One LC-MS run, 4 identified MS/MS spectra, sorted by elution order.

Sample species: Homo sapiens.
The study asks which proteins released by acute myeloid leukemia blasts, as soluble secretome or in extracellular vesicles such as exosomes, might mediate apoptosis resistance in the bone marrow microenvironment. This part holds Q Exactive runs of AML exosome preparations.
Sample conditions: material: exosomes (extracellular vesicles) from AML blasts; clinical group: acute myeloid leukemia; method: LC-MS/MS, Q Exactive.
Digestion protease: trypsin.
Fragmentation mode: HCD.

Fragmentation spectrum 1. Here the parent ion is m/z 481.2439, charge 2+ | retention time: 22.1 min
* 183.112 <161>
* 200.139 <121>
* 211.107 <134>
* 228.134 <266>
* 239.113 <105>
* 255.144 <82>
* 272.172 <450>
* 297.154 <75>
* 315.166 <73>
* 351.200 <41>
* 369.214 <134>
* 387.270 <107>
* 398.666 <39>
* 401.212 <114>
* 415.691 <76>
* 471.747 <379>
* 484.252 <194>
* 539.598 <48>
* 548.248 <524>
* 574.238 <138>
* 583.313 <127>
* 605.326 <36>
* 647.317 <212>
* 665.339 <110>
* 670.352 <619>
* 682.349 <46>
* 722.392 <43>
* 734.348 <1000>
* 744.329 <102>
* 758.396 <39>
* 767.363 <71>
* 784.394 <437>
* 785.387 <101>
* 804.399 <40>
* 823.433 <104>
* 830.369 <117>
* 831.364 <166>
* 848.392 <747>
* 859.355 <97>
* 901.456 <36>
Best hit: INSVM[+15.9949]EPR
Est. probability: 0.99
Chemical formula: C39H68N12O14S
Precursor mass error: +3.5 ppm
Protein's organism: Homo sapiens
Residues the ladder does not order: P7-R8
Peak identities: 272.172 = y2; 401.212 = y3; 548.248 = y4; 647.317 = y5; 734.348 = y6; 848.392 = y7; 228.134 = b2; 315.166 = b3; 255.144 = y2-NH3; 484.252 = y4-CH4SO; 670.352 = y6-CH4SO; 784.394 = y7-CH4SO; 831.364 = y7-NH3; 415.691 = y7-H2O++; 211.107 = b2-NH3; 297.154 = b3-H2O; 200.139 = a2

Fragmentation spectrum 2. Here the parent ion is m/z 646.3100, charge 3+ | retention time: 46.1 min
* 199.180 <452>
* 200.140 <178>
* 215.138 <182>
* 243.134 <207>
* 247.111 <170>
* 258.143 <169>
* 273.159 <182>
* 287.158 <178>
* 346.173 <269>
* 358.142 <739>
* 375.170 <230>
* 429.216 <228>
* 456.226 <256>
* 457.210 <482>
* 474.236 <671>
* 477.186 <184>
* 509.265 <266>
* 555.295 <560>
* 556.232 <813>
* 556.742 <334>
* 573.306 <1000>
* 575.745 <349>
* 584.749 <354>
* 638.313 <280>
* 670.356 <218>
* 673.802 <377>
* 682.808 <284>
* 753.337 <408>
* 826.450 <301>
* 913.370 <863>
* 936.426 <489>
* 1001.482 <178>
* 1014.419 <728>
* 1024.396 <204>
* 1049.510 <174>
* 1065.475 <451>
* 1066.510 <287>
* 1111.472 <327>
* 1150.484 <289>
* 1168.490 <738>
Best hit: QVM[+15.9949]VVPVGPTC[+57.0215]DEYAQK
Est. probability: 0.99
Chemical formula: C83H133N21O28S2
Precursor mass error: +0.6 ppm
Protein's organism: Homo sapiens
Residues the ladder does not order: Q1-M3, Y14-K17
Peak identities: 509.265 = y4; 638.313 = y5; 753.337 = y6; 913.370 = y7; 1014.419 = y8; 1111.472 = y9; 556.232 = y9++; 1168.490 = y10; 584.749 = y10++; 682.808 = y12++; 375.170 = b3; 474.236 = b4; 573.306 = b5; 670.356 = b6; 826.450 = b8; 258.143 = y2-NH3; 1150.484 = y10-H2O; 575.745 = y10-H2O++; 673.802 = y12-H2O++; 358.142 = b3-NH3; 456.226 = b4-H2O; 457.210 = b4-NH3; 555.295 = b5-H2O; 200.140 = a2; 247.111 = int VM[+15.9949]

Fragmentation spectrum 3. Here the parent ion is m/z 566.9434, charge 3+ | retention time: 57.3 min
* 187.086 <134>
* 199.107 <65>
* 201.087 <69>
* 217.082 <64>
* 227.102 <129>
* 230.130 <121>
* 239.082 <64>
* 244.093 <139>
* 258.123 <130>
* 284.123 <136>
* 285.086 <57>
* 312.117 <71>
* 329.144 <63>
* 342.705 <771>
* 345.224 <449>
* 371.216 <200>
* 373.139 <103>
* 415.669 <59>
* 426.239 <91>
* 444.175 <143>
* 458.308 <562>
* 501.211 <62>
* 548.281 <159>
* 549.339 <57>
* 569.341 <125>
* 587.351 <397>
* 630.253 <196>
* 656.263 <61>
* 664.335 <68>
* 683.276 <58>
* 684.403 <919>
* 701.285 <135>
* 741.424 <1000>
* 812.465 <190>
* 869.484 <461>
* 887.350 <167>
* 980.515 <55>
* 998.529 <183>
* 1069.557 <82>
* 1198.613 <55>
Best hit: AWDQEAEGAGPELGLR
Est. probability: 0.99
Chemical formula: C73H111N21O26
Precursor mass error: +4.4 ppm
Protein's organism: Homo sapiens
Residues the ladder does not order: A1-W2, D3-Q4, G14-R16
Peak identities: 345.224 = y3; 458.308 = y4; 587.351 = y5; 684.403 = y6; 342.705 = y6++; 741.424 = y7; 371.216 = y7++; 812.465 = y8; 869.484 = y9; 998.529 = y10; 1069.557 = y11; 1198.613 = y12; 258.123 = b2; 501.211 = b4; 630.253 = b5; 701.285 = b6; 887.350 = b8; 569.341 = y5-H2O; 426.239 = y9-H2O++; 980.515 = y10-H2O; 683.276 = b6-H2O; 230.130 = a2; 199.107 = int PE-CO; 201.087 = int EA; 227.102 = int PE; 244.093 = int DQ; 284.123 = int GPE; 329.144 = int QEA; 444.175 = int DQEA

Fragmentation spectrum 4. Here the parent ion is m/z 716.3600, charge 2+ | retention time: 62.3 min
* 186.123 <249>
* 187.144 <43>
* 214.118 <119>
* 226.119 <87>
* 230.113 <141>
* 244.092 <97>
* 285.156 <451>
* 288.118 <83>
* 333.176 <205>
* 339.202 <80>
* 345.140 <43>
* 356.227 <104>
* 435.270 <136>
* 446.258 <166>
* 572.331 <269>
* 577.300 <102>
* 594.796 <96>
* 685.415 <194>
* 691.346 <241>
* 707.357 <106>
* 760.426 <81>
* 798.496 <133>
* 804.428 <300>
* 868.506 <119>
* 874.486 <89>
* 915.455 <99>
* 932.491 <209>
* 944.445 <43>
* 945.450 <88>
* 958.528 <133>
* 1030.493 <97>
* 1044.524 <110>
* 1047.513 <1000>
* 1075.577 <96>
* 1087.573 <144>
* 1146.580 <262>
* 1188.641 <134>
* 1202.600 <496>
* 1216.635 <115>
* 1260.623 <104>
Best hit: GLNVDQLNMLGEK picked at isotope +1
Est. probability: 0.90
Chemical formula: C60H103N17O21S
Protein's organism: Homo sapiens
Residues the ladder does not order: G1-L2, G11-K13
Peak identities: 333.176 = y3; 446.258 = y4; 577.300 = y5; 691.346 = y6; 804.428 = y7; 932.491 = y8; 1047.513 = y9; 1146.580 = y10; 1260.623 = y11; 285.156 = b3; 915.455 = y8-NH3; 1030.493 = y9-NH3; 707.357 = precursor-NH3++; 186.123 = int NV-CO; 214.118 = int NV; 244.092 = int DQ